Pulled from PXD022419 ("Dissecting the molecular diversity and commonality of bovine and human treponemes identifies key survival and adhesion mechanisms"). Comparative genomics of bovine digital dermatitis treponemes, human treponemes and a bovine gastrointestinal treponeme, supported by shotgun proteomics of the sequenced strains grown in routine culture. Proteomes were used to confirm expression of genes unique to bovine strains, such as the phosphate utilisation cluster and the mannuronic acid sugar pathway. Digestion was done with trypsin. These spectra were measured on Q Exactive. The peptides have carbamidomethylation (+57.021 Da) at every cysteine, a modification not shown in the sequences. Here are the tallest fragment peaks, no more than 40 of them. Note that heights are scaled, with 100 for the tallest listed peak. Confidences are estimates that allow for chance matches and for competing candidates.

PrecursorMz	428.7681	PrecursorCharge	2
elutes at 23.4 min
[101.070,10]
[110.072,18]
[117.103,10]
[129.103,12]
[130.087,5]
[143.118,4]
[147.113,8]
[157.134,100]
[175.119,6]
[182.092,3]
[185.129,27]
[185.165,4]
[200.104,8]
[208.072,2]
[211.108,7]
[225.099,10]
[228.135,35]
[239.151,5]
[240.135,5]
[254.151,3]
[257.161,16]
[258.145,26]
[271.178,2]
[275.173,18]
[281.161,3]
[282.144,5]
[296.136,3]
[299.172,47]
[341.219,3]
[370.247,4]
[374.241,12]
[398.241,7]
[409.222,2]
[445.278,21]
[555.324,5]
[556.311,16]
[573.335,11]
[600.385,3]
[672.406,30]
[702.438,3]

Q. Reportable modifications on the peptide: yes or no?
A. None.

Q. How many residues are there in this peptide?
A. Residue count: 8.

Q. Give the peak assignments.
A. Imm-Q 101.070, y1-H2O 129.103, y1-NH3 130.087, y1 147.113, a2 157.134, b2 185.129, internal QA 200.104, internal VQ 228.135, y2-H2O 257.161, y2-NH3 258.145, y2 275.173, internal VQA 299.172, internal IVQ 341.219, y3 374.241, internal VQAV 398.241, y4 445.278, y5-NH3 556.311, y5 573.335, y6 672.406

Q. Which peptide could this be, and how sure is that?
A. AIVQAVQK
Conf.: 99%

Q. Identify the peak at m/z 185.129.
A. m/z: 185.129 | Ion: b2 | Description: the first 2 residues (AI), charge 1+